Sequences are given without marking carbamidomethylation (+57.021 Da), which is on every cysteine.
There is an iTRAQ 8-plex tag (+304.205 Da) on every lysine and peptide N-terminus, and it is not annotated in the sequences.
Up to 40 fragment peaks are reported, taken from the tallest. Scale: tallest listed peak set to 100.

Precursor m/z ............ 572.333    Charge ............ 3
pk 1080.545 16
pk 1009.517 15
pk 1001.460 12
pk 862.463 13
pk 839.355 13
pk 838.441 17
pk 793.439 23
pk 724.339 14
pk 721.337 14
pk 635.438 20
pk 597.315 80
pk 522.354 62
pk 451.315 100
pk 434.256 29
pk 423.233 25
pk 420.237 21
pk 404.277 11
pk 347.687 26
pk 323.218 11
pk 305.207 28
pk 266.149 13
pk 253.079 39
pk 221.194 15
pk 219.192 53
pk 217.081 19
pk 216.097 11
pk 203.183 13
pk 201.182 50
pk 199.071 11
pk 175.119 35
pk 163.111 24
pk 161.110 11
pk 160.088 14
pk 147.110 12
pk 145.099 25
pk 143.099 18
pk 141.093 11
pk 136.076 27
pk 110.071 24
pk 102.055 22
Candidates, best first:
1. EYPVSEALAK 0.99
Modified residues: only the fixed ones
Monoisotopic mass: 1713.9763 Da
Explained intensity: 41%
Protein: DUF4291 domain-containing protein (C7M84_023651, A0A423U393)
Species: Penaeus vannamei
Residues the ladder does not order: P3-V4, S5-E6
Marked peaks: 102.055 imm. E | 136.076 imm. Y | 434.256 b1 | 451.315 y1 | 522.354 y2 | 597.315 b2 | 635.438 y3 | 793.439 b4 | 862.463 b5-H2O | 1009.517 b6 | 1080.545 b7

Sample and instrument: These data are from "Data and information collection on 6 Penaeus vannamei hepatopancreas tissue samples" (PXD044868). The analysed material came from Penaeus vannamei. Sample details: material: hepatopancreas; treatment: white spot syndrome virus infection; time: 12 h post infection. enzyme=trypsin. The instrument was Q Exactive HF.